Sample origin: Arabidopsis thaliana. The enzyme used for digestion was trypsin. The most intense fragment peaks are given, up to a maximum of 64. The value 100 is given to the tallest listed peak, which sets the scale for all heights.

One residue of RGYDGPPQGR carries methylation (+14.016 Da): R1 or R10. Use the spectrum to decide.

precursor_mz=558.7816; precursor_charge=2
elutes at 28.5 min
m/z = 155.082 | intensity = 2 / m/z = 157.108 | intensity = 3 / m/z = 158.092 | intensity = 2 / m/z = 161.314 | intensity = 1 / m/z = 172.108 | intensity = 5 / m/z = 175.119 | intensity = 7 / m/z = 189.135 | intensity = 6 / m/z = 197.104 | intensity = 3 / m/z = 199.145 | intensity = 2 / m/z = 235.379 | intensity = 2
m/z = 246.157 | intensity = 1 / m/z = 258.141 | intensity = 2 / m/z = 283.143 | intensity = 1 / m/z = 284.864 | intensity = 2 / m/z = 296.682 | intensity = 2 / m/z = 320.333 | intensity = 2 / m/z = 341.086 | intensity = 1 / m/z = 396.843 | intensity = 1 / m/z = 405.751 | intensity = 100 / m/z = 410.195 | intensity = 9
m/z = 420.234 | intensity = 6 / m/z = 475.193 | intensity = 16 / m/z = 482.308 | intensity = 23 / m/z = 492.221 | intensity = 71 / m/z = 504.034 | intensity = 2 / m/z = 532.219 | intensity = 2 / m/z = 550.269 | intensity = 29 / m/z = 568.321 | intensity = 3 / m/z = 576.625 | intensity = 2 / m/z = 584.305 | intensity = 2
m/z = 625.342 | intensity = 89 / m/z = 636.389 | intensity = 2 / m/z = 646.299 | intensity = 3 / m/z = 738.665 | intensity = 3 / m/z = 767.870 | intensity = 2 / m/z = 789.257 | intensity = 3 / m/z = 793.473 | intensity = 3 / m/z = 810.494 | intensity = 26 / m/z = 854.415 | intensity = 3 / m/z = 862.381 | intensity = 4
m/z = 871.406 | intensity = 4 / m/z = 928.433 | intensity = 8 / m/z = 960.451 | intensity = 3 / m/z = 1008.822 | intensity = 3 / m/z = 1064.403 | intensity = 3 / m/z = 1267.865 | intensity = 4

Modification at R10 explains y1 at 189.135, b4 at 492.221 and y6 at 625.342; modification at R1 does not. Localized to R10: RGYDGPPQGR(+14.02).

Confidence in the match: good
Fragment matches:
- int GP, 155.082
- y1-NH3, 172.108
- y1, 189.135
- b2-NH3, 197.104
- y2, 246.157
- b4-NH3, 475.193
- b4, 492.221
- b5-NH3, 532.219
- parent-NH3++, 550.269
- y5, 568.321
- y6, 625.342
- b6, 646.299
- b8, 871.406
- b9, 928.433
- y9, 960.451